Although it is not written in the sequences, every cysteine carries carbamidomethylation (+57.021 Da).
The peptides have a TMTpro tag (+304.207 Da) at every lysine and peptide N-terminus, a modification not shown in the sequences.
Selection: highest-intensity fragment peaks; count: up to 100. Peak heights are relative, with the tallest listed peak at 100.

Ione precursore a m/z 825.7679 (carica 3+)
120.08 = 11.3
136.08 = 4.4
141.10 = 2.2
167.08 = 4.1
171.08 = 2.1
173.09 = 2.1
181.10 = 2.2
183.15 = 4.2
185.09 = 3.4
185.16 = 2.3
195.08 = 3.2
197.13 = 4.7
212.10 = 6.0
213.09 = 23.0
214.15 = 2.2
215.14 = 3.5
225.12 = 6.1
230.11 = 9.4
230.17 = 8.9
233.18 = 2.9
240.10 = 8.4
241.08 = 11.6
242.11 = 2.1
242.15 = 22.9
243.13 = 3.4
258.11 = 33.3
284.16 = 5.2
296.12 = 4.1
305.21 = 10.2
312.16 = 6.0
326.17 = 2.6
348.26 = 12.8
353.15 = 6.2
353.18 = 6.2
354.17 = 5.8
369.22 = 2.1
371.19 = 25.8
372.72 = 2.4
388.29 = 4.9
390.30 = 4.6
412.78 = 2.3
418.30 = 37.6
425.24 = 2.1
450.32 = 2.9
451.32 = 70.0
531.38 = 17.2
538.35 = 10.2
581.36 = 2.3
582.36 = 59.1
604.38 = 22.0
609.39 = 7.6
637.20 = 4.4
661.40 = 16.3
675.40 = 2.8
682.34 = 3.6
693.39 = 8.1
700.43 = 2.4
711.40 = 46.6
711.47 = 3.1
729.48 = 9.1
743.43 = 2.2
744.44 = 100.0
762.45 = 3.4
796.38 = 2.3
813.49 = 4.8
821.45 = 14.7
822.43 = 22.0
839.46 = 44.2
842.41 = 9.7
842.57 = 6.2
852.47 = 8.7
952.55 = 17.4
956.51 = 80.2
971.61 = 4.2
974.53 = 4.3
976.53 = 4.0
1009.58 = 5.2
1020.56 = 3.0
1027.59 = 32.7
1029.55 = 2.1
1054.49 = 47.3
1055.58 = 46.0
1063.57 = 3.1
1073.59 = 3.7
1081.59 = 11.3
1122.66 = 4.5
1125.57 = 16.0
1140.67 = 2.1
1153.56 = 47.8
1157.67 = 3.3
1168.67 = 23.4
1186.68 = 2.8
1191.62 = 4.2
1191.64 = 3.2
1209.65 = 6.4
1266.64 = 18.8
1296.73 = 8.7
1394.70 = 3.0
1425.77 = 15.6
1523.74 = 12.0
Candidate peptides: {"LWGT(+79.97)PDVIQEIQEMK": "99%"}
Formula: C96[13C]14H178N21[15N]4O34PS; Precursor error: +1.7 ppm; Cleavages seen: 13 of 14; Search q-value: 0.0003; Species: Rattus norvegicus; Measured neutral mass: 2474.282 Da; Residues whose order the peaks leave open: P5-D6
Interpreted peaks: 185.09 is int PD-CO, 213.09 is int PD, 214.15 is int IQ-CO, 215.14 is int EI-CO, 225.12 is int EI-H2O, 230.11 is int QE-CO, 240.10 is int QE-H2O, 242.15 is int IQ, 243.13 is int EI, 258.11 is int QE, 305.21 is cleaved tag, 312.16 is int PDV, 353.18 is int IQE-H2O, 371.19 is int IQE, 390.30 is a1, 418.30 is b1, 425.24 is int PDVI, 451.32 is y1, 582.36 is y2, 604.38 is b2, 661.40 is b3, 682.34 is int PDVIQE, 693.39 is y3-H2O, 711.40 is y3, 744.44 is b4-H3PO4, 821.45 is y4-H2O, 822.43 is y4-NH3, 839.46 is y4, 842.41 is b4, 952.55 is y5, 956.51 is b6-H3PO4, 1054.49 is b6, 1055.58 is b7-H3PO4, 1063.57 is y6-H2O, 1081.59 is y6, 1125.57 is a7, 1153.56 is b7, 1168.67 is b8-H3PO4, 1191.64 is y7-H2O, 1209.65 is y7, 1266.64 is b8, 1296.73 is b9-H3PO4, 1394.70 is b9, 1425.77 is b10-H3PO4, 1523.74 is b10

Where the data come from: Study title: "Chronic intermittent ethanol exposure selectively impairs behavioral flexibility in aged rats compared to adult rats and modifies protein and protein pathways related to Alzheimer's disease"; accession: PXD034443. Sampled organism(s): Rattus norvegicus. Sample conditions: material: hippocampus; time: aged (70 weeks old at start); extract: phosphopeptide enrichment; tmt mix: ethanol gavage and water gavage rats; fraction: 5. Proteolytic enzyme: trypsin. Instrument = Q Exactive HF.